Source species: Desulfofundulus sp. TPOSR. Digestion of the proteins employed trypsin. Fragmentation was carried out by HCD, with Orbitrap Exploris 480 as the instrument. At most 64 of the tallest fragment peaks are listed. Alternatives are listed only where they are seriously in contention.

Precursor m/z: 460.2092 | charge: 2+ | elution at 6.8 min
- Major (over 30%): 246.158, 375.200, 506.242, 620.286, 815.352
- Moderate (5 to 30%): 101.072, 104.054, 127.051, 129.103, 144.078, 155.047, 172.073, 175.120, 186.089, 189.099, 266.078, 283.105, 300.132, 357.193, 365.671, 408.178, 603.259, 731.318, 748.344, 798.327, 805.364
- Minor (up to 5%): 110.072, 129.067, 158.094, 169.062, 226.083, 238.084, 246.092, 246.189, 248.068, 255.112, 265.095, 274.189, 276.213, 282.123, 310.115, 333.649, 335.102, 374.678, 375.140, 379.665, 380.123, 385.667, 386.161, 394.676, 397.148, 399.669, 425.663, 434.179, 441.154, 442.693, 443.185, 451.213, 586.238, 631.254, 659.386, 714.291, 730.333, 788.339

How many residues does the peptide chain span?
It has 8 residues.

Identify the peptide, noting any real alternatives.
{"NGQNMEAR": 0.99}

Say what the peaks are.
m/z 175.120: y1
m/z 246.158: y2
m/z 375.200: y3
m/z 506.242: y4
m/z 620.286: y5
m/z 748.344: y6
m/z 374.678: y6²⁺
m/z 805.364: y7
m/z 172.073: b2
m/z 300.132: b3
m/z 158.094: y1-NH3
m/z 357.193: y3-H2O
m/z 603.259: y5-NH3
m/z 730.333: y6-H2O
m/z 731.318: y6-NH3
m/z 365.671: y6-H2O²⁺
m/z 788.339: y7-NH3
m/z 394.676: y7-NH3²⁺
m/z 155.047: b2-NH3
m/z 282.123: b3-H2O
m/z 283.105: b3-NH3
m/z 397.148: b4-NH3
m/z 144.078: a2
m/z 186.089: internal-GQ
m/z 246.092: internal-NM
m/z 101.072: imm. Q
m/z 104.054: imm. M

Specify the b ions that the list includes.
b2 and b3.

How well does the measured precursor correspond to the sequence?
The deviation from the calculated m/z of 460.2062 is +6.6 ppm.